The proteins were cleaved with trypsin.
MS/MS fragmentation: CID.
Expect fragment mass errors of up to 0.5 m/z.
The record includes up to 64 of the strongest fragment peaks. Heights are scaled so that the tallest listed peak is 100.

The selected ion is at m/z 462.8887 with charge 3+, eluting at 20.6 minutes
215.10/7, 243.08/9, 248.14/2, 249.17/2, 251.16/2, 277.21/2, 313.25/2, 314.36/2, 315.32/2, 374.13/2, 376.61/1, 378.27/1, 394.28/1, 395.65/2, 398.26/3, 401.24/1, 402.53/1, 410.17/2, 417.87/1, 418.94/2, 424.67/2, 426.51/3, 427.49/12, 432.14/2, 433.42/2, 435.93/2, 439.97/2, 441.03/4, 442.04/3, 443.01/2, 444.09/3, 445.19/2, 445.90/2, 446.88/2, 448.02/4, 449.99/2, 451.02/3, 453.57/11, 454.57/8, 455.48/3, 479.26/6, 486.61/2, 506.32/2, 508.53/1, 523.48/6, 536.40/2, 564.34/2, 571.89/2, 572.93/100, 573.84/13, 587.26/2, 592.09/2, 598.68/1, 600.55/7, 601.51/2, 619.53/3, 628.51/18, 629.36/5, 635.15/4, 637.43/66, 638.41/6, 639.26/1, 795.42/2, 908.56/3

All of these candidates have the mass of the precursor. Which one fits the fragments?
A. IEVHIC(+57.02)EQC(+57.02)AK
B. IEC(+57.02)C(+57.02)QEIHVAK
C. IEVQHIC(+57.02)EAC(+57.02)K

IEVHIC(+57.02)EQC(+57.02)AK (A). Matched b and y ions per candidate: 15 for A, 4 for B and 6 for C.

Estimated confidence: 0.99
Fragment annotation: 215.10 -> a2; 243.08 -> b2; 398.26 -> y6++; 479.26 -> b4; 523.48 -> y8++; 572.93 -> y9++; 628.51 -> y10-H2O++; 635.15 -> y5; 637.43 -> y10++; 795.42 -> y6; 908.56 -> y7